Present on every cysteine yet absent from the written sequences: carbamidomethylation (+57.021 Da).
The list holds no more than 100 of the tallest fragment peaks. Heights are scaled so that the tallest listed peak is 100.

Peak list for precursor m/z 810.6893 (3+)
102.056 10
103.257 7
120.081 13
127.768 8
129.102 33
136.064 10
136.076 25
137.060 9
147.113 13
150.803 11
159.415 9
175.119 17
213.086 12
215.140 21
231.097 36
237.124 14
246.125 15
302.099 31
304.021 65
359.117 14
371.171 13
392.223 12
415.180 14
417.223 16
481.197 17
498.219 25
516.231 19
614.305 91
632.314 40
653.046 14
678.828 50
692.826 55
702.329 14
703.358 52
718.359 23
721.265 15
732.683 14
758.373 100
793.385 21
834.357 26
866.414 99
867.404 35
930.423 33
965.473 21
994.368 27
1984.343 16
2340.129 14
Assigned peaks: 102.056 (imm. E), 136.076 (imm. Y), 175.119 (y1), 417.223 (y4), 614.305 (y6-H2O), 632.314 (y6), 703.358 (y7), 721.265 (b6), 834.357 (b7), 866.414 (y8), 965.473 (y9), 994.368 (b8)
Sequences that fit:
1. GHDM(ox)TYICLDNEVYANTGGQR (prob. 0.90)
Modifications: oxidation on M4; Elemental formula: C100H152N30O37S2; Mass error: +3.5 ppm; Explained intensity: 35%; Cleavages seen: 9 of 20; Protein: Pyruvate flavodoxin oxidoreductase subunit beta (porB, A0AAI8ML96); Residues: 129-149; Organism: Helicobacter cinaedi

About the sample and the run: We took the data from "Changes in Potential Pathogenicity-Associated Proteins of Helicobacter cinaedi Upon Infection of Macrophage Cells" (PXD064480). The sample under study is from Helicobacter cinaedi CCUG 18818 = ATCC BAA-847. The sample: strain: ATCC BAA-847. Digestion: trypsin. The instrument used was Q Exactive HF.